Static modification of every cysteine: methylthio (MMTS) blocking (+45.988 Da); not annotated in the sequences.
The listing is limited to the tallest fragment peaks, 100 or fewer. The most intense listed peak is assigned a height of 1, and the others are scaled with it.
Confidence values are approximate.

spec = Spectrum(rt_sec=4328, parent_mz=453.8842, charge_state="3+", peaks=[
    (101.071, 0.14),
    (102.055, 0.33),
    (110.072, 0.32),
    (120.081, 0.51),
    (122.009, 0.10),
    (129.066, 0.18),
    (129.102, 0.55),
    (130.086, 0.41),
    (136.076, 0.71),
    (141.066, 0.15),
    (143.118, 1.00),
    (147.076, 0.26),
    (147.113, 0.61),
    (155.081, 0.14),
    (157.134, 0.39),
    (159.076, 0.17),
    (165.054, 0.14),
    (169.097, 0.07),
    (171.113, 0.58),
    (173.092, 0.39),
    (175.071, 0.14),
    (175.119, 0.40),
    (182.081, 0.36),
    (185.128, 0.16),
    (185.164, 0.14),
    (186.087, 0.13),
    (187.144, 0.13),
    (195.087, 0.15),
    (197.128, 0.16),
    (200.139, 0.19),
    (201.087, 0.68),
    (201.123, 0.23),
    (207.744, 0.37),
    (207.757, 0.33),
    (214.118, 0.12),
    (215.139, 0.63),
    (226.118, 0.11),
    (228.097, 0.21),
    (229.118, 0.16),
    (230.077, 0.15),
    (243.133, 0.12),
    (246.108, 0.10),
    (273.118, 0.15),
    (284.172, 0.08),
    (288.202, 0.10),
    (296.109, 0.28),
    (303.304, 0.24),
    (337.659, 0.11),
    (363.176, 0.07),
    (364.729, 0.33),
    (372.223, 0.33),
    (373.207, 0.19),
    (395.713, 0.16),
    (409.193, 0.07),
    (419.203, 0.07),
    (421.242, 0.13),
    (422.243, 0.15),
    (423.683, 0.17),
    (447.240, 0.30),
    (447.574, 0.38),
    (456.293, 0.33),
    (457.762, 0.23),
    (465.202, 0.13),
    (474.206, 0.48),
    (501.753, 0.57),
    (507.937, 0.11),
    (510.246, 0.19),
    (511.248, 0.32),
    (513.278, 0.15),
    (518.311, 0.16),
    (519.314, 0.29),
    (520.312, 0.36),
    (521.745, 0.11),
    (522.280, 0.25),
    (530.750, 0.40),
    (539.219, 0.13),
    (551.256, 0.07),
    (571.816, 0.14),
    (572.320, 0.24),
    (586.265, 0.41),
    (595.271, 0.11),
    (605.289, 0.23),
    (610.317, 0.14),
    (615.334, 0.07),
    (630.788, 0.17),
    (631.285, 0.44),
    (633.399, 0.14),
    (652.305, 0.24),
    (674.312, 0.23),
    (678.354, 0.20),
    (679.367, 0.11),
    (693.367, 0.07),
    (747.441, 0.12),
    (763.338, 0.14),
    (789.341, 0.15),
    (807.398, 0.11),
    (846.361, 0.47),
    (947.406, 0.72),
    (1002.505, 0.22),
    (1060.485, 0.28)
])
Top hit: VAELTGDHQLCK 99%
Chemical formula: C56H94N16O19S2 | Calculated monoisotopic mass: 1358.6323 Da | Precursor error: -1.1 ppm | Bonds covered: 10 of 11 | Measured neutral mass: 1358.631 Da | Termini: one end was not made by the enzyme | Order not shown by the fragments: H8-Q9
Interpreted peaks: 101.071 is Q immonium, 102.055 is E immonium, 110.072 is H immonium, 129.102 is y1-H2O, 130.086 is y1-NH3, 143.118 is a2, 147.113 is y1, 171.113 is b2, 296.109 is y2, 337.659 is y5++, 409.193 is y3, 423.683 is y7++, 465.202 is y8-H2O++, 474.206 is y8++, 521.745 is y9-H2O++, 530.750 is y9++, 586.265 is y10-H2O++, 595.271 is y10++, 630.788 is y11++, 674.312 is y5, 789.341 is y6, 846.361 is y7, 947.406 is y8, 1060.485 is y9

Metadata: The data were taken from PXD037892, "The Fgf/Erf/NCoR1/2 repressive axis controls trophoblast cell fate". The sample material stems from Mus musculus. Sample conditions: strain: TSGFP trophoblast stem cell line; material: trophoblast stem cells; genotype: Tbl1x-3xFlag overexpression; treatment: PD0325901; dose: 3 µM; extract: anti-FLAG co-immunoprecipitation of nuclear extract, on-bead digest; method: Q Exactive HF. Proteins were proteolysed with trypsin. The peptide ions were fragmented by HCD.